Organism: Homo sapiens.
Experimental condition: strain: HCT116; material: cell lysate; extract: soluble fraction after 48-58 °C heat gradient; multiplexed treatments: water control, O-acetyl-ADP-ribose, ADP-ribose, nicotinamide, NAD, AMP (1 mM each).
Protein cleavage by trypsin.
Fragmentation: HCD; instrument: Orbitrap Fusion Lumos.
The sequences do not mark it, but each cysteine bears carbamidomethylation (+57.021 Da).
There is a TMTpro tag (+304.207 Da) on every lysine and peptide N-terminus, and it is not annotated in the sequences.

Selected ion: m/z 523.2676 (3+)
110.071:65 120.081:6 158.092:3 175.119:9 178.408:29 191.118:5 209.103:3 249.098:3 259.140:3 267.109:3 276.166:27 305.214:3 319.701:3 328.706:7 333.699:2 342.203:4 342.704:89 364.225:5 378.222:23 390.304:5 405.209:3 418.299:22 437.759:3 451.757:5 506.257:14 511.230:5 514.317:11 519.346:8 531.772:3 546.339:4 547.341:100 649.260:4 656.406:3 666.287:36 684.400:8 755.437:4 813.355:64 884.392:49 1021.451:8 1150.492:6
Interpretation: LEHAFCTETR
Confidence: 99%
Modifications: only the fixed ones; Elemental formula: C61[13C]7H107N17[15N]2O21S; Calculated monoisotopic mass: 1566.7785 Da; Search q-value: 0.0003; Protein: Methylthioribose-1-phosphate isomerase (MRI1, Q9BV20); Location: 194-203; Protein's organism: Homo sapiens
Ion assignments: 175.119 = y1; 276.166 = y2; 405.209 = y3; 506.257 = y4; 666.287 = y5; 813.355 = y6; 884.392 = y7; 1021.451 = y8; 511.230 = y8++; 1150.492 = y9; 418.299 = b1; 547.341 = b2; 684.400 = b3; 342.704 = b3++; 755.437 = b4; 378.222 = b4++; 451.757 = b5++; 531.772 = b6++; 158.092 = y1-NH3; 259.140 = y2-NH3; 649.260 = y5-NH3; 333.699 = b3-H2O++; 390.304 = a1; 519.346 = a2; 656.406 = a3; 209.103 = int HA; 249.098 = int EH-H2O; 267.109 = int EH; 110.071 = imm H; 120.081 = imm F; 305.214 = cleaved tag